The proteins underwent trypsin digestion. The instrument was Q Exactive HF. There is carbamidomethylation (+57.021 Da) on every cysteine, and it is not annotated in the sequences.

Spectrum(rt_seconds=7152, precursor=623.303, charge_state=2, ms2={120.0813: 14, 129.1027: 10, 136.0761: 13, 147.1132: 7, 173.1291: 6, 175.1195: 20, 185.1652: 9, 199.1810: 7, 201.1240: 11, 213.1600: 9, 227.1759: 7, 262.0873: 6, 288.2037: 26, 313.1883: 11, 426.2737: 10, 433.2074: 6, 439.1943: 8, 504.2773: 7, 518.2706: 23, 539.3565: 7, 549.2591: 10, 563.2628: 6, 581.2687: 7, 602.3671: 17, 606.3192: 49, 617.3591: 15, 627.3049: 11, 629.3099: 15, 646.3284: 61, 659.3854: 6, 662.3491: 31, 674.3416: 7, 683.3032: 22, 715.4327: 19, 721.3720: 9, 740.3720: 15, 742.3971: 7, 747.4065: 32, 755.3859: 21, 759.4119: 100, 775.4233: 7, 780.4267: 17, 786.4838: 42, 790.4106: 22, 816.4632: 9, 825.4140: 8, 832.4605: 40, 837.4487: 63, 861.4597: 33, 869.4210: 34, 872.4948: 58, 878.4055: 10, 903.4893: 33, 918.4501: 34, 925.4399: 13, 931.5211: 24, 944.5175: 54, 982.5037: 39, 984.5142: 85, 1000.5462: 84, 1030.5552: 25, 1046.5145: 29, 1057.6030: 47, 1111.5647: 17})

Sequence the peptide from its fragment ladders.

The precursor appears at m/z 623.303 with charge 2+; its neutral mass is 1244.591 Da.

y ladder as read from the C-terminus, with water plus a proton (19.018) as the base:
y1 175.1195: +156.1017 = R
y2 288.2037: +113.0842 = L/I
y4 504.2773: +216.0736 = maybe D + T, or E + S; order not shown
y5 617.3591: +113.0818 = L/I
y6 780.4267: +163.0676 = Y
y7 837.4487: +57.0220 = G
y8 984.5142: +147.0655 = F
Final y -> MH+: 261.08 = maybe C(+57.02) + T, or M(+15.99) + N; order not shown

That gives [gap 261.08]FGYL[gap 216.0736]LR; these steps do not settle the rest. L stands for leucine or isoleucine, which have the same mass.

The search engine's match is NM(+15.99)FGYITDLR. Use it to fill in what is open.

Gap 261.08 -> NM(+15.99) (261.078)
Gap 216.0736 -> TD (216.075)
Calculated mass 1244.586 Da; observed 1244.591 Da.

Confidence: 99%
Annotation: imm(F) (120.0813), imm(Y) (136.0761), y1 (175.1195), b2 (262.0873), y2 (288.2037), y4 (504.2773), y5 (617.3591), y6 (780.4267), y7 (837.4487), y8 (984.5142)
Probably mixed in: ILAQLAQQQLLQNQTR (3+, m/z 622.69): b2 (227.1759), b4 (426.2737), y4 (518.2706), b5 (539.3565), y5 (646.3284), y6 (759.4119), y7 (872.4948)